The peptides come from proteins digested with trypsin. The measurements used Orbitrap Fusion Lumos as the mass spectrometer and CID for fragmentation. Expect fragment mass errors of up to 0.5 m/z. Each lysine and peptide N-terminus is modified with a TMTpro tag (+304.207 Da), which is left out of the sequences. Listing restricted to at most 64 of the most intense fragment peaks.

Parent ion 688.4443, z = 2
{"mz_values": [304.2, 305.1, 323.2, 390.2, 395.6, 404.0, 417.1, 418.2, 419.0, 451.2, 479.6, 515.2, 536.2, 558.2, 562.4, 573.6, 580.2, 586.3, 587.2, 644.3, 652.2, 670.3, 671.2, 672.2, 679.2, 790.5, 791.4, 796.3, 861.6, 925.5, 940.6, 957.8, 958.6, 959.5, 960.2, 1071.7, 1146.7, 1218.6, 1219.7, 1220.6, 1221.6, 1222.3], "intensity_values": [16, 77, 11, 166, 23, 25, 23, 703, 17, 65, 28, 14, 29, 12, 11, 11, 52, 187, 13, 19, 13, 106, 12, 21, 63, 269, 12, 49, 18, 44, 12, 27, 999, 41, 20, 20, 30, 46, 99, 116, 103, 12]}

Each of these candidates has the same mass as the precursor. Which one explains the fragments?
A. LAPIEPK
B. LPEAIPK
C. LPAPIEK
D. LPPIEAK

Candidate C. The b and y ion matches total 8 for A, 8 for B, 12 for C and 7 for D.

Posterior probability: 98%
Peak assignments:
451.2  y1
580.2  y2
790.5  y4
395.6  y4(2+)
958.6  y6
479.6  y6(2+)
418.2  b1
586.3  b3
796.3  b5
925.5  b6
390.2  a1
679.2  p-18(2+)
587.2  b3 iso1
791.4  y4 iso1
959.5  y6 iso1